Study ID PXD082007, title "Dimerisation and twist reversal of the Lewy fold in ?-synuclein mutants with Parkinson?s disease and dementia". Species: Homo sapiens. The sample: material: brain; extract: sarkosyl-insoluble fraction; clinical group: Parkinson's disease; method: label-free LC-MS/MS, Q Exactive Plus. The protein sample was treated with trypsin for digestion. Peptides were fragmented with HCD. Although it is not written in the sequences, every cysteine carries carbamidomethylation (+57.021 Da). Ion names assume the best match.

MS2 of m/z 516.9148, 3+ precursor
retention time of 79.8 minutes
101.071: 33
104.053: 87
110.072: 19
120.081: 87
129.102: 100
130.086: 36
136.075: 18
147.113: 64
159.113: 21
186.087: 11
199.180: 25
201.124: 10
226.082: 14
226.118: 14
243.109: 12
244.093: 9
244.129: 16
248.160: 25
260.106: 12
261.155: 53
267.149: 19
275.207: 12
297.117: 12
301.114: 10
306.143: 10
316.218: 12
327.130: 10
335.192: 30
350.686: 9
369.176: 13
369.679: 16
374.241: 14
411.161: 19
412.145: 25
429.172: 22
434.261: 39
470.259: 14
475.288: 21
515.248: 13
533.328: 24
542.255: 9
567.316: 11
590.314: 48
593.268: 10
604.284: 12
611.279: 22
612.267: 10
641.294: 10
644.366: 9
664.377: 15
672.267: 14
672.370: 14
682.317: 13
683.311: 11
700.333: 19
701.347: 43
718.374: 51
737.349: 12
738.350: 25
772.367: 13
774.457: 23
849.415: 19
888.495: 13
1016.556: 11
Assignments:
129.102: y1-H2O
104.053: imm(M)
147.113: y1
261.155: y2
718.374: y6
590.314: y5
701.347: y6-NH3
130.086: y1-NH3
101.071: a1
412.145: b4-NH3
611.279: b6-H2O
429.172: b4
475.288: y4
849.415: y7
411.161: b4-H2O
700.333: b7
244.129: y2-NH3
226.082: b2-NH3
374.241: y3
682.317: b7-H2O
260.106: internal MQ
243.109: b2
297.117: b3-NH3
186.087: internal NA
201.124: internal IS
301.114: internal NAD
612.267: b6-NH3
542.255: b5
244.093: internal QD
350.686: y6-H2O²⁺
Call: QNADISAMQDTINK - very strong, 99%
Chemical formula: C62H105N19O25S
Monoisotopic mass: 1547.7250 Da
Error: -1.5 ppm
Cleavages seen: 10 of 13
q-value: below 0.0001
Taxon: Homo sapiens
Neutral mass: 1547.723 Da
Looks chimeric with: LIRYIDNQVVSTK, charge 3, m/z 516.96; its peaks: y2 248.160, y3 335.192, y4 434.261, y5 533.328, b6 774.457, b7 888.495, b8 1016.556